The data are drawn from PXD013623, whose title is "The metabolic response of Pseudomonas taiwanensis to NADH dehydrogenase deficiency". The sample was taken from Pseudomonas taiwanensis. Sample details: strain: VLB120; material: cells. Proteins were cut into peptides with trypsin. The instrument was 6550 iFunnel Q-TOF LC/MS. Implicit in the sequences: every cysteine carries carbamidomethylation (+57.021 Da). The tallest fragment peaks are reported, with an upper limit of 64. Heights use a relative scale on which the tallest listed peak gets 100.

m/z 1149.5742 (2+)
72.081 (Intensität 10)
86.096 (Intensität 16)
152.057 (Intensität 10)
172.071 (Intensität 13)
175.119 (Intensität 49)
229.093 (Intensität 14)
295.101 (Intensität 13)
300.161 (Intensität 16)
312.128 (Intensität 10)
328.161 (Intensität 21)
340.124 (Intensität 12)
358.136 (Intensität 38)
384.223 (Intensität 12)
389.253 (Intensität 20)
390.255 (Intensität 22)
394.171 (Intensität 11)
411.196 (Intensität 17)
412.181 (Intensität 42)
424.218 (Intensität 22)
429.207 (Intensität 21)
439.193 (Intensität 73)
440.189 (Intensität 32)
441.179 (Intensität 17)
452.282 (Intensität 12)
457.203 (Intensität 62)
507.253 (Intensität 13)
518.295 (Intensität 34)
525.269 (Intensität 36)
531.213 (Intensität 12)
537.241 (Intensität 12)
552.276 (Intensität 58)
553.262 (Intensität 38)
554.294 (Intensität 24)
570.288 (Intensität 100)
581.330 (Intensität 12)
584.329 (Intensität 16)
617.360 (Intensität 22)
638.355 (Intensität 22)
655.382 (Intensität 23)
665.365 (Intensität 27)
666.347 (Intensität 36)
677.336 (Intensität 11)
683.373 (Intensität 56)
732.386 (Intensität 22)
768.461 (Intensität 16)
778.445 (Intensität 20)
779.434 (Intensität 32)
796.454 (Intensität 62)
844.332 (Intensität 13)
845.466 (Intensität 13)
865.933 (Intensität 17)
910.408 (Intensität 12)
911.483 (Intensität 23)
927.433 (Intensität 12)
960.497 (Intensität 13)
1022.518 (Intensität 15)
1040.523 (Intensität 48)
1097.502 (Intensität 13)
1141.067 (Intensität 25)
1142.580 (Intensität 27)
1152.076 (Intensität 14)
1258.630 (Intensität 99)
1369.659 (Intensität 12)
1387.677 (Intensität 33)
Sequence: EGGNVLLLDEPSNDLDVETLR
Probability correct: 0.99
Competing matches: nothing close
Chemical formula: C97H160N26O38
Mass error: -2.1 ppm
Cleavages seen: 14 of 20
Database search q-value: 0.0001
Protein: Energy-dependent translational throttle protein EttA (ettA, A0A7L9GHK1)
Residues: 461-481
Taxon: Pseudomonas taiwanensis
Neutral mass: 2297.134 Da
Annotation:
570.288: b6
1258.630: y11
439.193: b5-H2O
796.454: b8
457.203: b5
552.276: b6-H2O
683.373: b7
175.119: y1
1040.523: b10
553.262: b6-NH3
358.136: b4
666.347: b7-NH3
518.295: y4
1387.677: y12
779.434: b8-NH3
665.365: b7-H2O
1141.067: prec-NH3++
655.382: a7
911.483: b9
732.386: y6
617.360: y5
328.161: int. GGNV
429.207: a5
389.253: y3
778.445: b8-H2O
86.096: imm(L/I)
768.461: a8
1022.518: b10-H2O
229.093: int. GGN
960.497: y8
845.466: y7
172.071: int. GN
340.124: b4-H2O
384.223: int. GNVL
1369.659: y12-H2O
72.081: imm(V)